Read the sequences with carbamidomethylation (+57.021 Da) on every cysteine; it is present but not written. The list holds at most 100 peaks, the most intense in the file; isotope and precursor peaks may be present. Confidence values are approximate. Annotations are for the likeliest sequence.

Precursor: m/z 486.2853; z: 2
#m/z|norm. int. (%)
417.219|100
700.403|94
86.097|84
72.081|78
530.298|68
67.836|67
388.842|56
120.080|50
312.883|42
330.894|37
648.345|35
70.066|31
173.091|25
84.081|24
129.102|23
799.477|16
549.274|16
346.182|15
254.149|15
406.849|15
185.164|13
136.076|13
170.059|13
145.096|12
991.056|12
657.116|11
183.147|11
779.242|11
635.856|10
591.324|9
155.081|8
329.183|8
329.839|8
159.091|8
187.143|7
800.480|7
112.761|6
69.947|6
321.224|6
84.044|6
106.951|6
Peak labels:
y4 346.182
y5 417.219
y6 530.298
y8 700.403
y9 799.477
b2 173.091
b4 329.183
b2-H2O 155.081
b3-H2O 254.149
a2 145.096
immonium V 72.081
immonium L/I 86.097
y9 iso1 800.480
Assignment: ATVGLIAGGGR
Confidence in the match: confident, 99%
PTMs: none
Calculated mass: 970.5560 Da
Precursor error: +0.1 ppm
Bond coverage: 6 of 10
Neutral mass: 970.556 Da
Order not fixed by the main ion series: A1-T2, G8-R11

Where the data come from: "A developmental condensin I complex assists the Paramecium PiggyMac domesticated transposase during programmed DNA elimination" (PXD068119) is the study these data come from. The sample was obtained from Paramecium tetraurelia. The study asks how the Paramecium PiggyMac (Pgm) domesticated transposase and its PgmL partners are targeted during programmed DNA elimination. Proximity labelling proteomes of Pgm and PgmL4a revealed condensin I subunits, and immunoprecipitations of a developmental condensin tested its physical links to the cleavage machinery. Digestion enzyme: trypsin. Source instrument: timsTOF Pro 2.